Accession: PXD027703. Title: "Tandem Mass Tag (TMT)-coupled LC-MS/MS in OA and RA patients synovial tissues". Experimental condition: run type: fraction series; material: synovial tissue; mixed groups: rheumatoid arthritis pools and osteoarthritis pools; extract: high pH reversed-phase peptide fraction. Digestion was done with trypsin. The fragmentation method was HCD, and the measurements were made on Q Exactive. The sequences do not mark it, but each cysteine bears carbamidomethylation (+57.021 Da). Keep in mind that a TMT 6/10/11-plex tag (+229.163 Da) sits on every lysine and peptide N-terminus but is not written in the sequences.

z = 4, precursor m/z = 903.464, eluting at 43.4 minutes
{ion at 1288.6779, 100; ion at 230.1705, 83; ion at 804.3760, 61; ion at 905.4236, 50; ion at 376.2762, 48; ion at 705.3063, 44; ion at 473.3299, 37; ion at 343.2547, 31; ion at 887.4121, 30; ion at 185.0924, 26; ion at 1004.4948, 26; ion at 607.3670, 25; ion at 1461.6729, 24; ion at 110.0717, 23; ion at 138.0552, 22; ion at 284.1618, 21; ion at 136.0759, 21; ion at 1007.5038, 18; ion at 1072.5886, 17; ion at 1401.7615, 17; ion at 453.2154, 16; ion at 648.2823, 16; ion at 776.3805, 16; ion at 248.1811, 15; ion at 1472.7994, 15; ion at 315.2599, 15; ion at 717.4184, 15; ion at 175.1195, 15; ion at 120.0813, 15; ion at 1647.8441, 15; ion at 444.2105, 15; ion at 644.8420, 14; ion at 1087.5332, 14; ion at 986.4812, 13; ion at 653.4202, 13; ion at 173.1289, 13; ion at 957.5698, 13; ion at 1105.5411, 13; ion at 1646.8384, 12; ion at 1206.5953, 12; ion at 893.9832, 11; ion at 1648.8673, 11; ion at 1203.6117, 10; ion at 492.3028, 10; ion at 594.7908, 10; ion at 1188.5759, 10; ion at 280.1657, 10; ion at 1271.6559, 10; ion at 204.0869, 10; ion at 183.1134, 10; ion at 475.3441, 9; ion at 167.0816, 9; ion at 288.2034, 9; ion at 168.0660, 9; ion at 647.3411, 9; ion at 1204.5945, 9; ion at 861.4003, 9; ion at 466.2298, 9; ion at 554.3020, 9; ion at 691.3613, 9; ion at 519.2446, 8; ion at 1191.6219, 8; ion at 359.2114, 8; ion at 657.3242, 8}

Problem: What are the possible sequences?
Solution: CEEGVTVTTPSLSGAGSYLALPALTNTHHELR, secure

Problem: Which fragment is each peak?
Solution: 110.07 is immonium H, 136.08 is immonium Y, 167.08 is internal-PS-H2O, 175.12 is y1, 185.09 is internal-PS, 230.17 is tag ion, 288.20 is y2, 519.24 is b2, 554.30 is y4, 644.84 is y11++, 648.28 is b3, 691.36 is y5, 705.31 is b4, 776.38 is a5, 804.38 is b5, 887.41 is b6-H2O, 905.42 is b6, 986.48 is b7-H2O, 1004.49 is b7, 1007.50 is y8, 1087.53 is b8-H2O, 1105.54 is b8, 1188.58 is b9-H2O, 1191.62 is y10, 1206.60 is b9, 1271.66 is y11-NH3, 1288.68 is y11, 1401.76 is y12, 1472.80 is y13

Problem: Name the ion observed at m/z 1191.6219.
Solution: The peak at m/z 1191.6219 belongs to y10, i.e. the last 10 residues (ALTNTHHELR), charge 1+.